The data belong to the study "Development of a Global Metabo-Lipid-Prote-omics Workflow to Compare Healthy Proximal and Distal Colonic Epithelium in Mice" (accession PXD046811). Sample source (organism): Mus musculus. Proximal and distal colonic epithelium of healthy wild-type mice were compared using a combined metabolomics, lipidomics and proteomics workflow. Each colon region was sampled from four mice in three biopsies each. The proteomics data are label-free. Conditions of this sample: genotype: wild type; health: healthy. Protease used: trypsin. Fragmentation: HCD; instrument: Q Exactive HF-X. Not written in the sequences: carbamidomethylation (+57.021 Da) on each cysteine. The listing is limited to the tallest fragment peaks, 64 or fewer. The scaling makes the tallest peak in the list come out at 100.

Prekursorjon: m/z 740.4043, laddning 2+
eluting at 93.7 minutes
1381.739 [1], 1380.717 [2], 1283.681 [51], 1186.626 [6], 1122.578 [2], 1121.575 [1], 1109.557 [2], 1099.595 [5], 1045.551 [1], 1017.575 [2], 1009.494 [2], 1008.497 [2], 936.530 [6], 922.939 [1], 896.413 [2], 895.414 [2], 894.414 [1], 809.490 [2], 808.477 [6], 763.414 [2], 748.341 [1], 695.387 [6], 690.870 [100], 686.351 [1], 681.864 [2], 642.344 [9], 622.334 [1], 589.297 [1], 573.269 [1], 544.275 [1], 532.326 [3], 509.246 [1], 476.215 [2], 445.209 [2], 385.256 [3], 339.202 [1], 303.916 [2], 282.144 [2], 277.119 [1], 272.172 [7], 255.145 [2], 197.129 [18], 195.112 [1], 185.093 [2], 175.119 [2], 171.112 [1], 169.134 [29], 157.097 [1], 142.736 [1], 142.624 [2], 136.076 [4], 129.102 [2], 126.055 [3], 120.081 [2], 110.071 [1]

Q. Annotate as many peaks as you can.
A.
- 690.870: y11^2
- 1283.681: y10
- 169.134: a2
- 197.129: b2
- 642.344: y10^2
- 272.172: y2
- 695.387: y5
- 936.530: y7
- 808.477: y6
- 1186.626: y9
- 1099.595: y8
- 136.076: imm. Y
- 532.326: y4
- 385.256: y3
- 120.081: imm. F
- 681.864: y11-H2O^2
- 175.119: y1
- 445.209: internal-PPSY
- 476.215: internal-PSYQ
- 255.145: y2-NH3
- 282.144: internal-PPS
- 185.093: internal-PS
- 573.269: internal-PPSYQ
- 589.297: internal-PSYQL
- 195.112: internal-PP
- 157.097: internal-PS-CO
- 686.351: internal-PPSYQL
- 544.275: b5

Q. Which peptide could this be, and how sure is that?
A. VPPSYQLYFIPR
Probability: 0.99

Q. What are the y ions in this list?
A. y1, y2, y3, y4, y5, y6, y7, y8, y9, y10 and y11.

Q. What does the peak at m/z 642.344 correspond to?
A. m/z 642.344 is identified as y10^2, representing the last 10 residues (PSYQLYFIPR), charge 2+.

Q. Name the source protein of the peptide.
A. Cytochrome P450 2C55 (Cyp2c55, Q9D816), residues 479 to 490.

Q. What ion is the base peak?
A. m/z 690.870 is assigned as y11^2, that is, the last 11 residues (PPSYQLYFIPR), charge 2+.